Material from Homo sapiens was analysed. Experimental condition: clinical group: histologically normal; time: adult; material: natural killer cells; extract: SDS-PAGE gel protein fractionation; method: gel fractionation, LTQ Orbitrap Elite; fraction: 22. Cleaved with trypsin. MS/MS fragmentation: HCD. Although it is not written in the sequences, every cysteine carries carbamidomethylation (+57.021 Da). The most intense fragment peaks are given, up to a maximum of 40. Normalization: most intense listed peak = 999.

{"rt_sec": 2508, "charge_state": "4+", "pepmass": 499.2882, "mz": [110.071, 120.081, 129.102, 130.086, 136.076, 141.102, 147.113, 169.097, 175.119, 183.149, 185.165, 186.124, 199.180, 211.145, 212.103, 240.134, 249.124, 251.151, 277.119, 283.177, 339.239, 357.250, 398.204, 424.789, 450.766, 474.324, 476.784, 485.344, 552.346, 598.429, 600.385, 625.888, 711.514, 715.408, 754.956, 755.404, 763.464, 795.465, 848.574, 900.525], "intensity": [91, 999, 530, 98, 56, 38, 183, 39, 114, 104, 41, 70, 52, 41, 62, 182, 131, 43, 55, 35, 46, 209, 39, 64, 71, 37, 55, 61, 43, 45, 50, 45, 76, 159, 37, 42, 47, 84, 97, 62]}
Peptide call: FEKPNQGM[Oxidation]VVHLLKPIK [near certain]
Bonds covered: 10 of 16
Protein match: SH2 domain-containing protein 1B (SH2D1B, O14796)
Precursor neutral mass: 1993.124 Da
Residues the ladder does not order: F1-E2, P4-Q6, G7-V9, P15-I16
Labelled peaks:
  110.07 immonium H
  120.08 immonium F
  129.10 y1-H2O+
  130.09 y1-NH3+
  147.11 y1+
  183.15 int(PI-CO)
  211.15 int(PI)
  212.10 int(PN)
  249.12 a2+
  251.15 int(HL)
  277.12 b2+
  339.24 y3-H2O+
  357.25 y3+
  424.79 y7++
  474.32 y8++
  485.34 y4+
  598.43 y5+
  625.89 y11++
  711.51 y6+
  755.40 b13++
  763.46 y14-CH4SO++
  795.47 y14++
  848.57 y7+